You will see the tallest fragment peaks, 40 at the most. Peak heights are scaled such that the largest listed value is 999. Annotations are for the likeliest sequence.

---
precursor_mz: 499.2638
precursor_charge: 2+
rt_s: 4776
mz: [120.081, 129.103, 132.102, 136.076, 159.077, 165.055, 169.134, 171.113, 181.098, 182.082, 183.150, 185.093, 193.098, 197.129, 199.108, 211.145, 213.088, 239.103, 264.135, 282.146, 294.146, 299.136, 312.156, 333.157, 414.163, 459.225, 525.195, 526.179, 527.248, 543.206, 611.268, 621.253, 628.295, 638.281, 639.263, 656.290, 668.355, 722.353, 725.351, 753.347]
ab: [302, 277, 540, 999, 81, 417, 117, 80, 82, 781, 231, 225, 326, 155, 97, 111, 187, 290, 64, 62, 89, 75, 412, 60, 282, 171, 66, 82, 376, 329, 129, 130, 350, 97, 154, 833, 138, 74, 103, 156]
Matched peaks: 132.102 is y1; 199.108 is b2; 527.248 is b5; 656.290 is b6; 753.347 is b7; 181.098 is b2-H2O; 638.281 is b6-H2O; 639.263 is b6-NH3; 171.113 is a2; 628.295 is a6; 725.351 is a7
What it could be:
1. PTEQAEPLL (tentative)
2. LPSNDEPIL (speculative)
More than one peptide fits the precursor and some of the fragments.
Measured neutral mass: 996.513 Da

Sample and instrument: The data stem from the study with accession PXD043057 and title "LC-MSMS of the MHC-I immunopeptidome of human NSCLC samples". Biological source: Homo sapiens. Sample conditions: material: lung tumor tissue; clinical group: non-small cell lung carcinoma; extract: MHC class I immunoprecipitation (W6/32), eluted peptides. The analysis was done without digesting the sample with a protease. The experiment used orbitrap as its mass spectrometer.